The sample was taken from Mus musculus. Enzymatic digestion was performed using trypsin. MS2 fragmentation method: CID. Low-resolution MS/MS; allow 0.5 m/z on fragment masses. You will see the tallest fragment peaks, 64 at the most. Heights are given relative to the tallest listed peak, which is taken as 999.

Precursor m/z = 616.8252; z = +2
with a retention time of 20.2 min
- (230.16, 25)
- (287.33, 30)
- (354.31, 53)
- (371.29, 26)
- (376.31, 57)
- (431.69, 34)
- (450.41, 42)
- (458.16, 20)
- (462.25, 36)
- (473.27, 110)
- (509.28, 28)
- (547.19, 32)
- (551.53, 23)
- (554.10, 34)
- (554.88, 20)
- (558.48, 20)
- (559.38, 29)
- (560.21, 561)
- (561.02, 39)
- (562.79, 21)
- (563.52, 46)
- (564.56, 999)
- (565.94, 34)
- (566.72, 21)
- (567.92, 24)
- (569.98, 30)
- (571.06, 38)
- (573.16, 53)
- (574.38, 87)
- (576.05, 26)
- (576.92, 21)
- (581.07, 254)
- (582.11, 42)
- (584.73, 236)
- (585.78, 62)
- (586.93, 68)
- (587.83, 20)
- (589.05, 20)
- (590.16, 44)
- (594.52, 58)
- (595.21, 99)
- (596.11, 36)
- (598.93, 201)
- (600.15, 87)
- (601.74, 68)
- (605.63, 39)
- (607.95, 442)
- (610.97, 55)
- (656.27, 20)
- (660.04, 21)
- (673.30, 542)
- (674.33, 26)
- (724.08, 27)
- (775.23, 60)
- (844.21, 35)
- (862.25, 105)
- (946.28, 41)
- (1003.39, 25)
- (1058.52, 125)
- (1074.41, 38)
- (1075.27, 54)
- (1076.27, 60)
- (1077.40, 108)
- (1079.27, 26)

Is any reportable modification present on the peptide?
Affirmative: a TMT 6/10/11-plex tag on the N-terminus.

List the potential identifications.
[+229.1629]-GGTDSQSPVR - 99%

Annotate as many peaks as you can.
371.29: y3; 458.16: y4; 560.21: b4; 561.02: b4 isotope; 607.95: precursor-H2O++; 656.27: y6-NH3; 673.30: y6; 674.33: y6 isotope; 775.23: b6; 862.25: b7; 946.28: y9; 1058.52: b9

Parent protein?
EMI domain-containing protein 1 (Emid1, Q91VF5), residues 209 to 218.

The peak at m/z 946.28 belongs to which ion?
It is y9 at m/z 946.28: the last 9 residues (GTDSQSPVR), charge 1+.

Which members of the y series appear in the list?
y3, y4, y6 and y9.

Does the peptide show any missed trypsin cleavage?
It has none.